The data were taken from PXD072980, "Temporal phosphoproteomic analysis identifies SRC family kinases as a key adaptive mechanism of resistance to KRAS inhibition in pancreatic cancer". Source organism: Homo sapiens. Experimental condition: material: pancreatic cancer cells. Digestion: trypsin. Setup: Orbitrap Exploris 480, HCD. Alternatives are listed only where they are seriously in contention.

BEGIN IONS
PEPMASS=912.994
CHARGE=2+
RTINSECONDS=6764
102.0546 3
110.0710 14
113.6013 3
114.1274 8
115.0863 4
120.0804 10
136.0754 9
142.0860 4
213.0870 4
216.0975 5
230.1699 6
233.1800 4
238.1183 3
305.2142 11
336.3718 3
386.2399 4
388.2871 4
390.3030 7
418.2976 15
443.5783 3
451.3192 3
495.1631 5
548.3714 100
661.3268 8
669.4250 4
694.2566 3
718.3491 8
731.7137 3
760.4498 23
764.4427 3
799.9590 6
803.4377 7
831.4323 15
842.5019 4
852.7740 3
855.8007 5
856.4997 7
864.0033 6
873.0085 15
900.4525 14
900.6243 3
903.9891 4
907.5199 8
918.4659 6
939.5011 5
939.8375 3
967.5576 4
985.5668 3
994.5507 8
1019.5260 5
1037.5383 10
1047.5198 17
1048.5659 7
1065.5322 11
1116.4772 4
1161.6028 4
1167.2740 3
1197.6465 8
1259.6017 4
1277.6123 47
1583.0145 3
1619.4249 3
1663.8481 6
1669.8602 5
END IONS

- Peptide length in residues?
  It has 10 residues.

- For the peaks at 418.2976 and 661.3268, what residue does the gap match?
  With a residue mass of 243.0297, tyrosine (Y) with phosphorylation matches the gap of 243.0292.

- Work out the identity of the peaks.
  y1 +K[TMTpro] (451.3192), y2 +P (548.3714), y4 +PD (760.4498), y5 +F (907.5199), y6 +S (994.5507), b1 +[TMTpro]-I (418.2976), b2 +Y[Phospho] (661.3268), b3 +G (718.3491), b4 +I (831.4323), b5 +S (918.4659), b6 +F (1065.5322), b8 +PD (1277.6123), b5-H2O (900.4525), b6-H2O (1047.5198), b8-H2O (1259.6017), a1 (390.3030), a4 (803.4377), a6 (1037.5383), prec-H3PO4(2+) (864.0033), prec-H2O(2+) (903.9891), internal PD (213.0870), imm F (120.0804), imm Y (136.0754), intact tag (305.2142)

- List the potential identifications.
  - [TMTpro]-IY[Phospho]GISFPDPK[TMTpro]	high, 99%

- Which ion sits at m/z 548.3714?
  The peak at m/z 548.3714 is assigned to y2, which represents the last 2 residues (PK), charge 1+.

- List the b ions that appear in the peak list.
  b1, b2, b3, b4, b5, b6 and b8.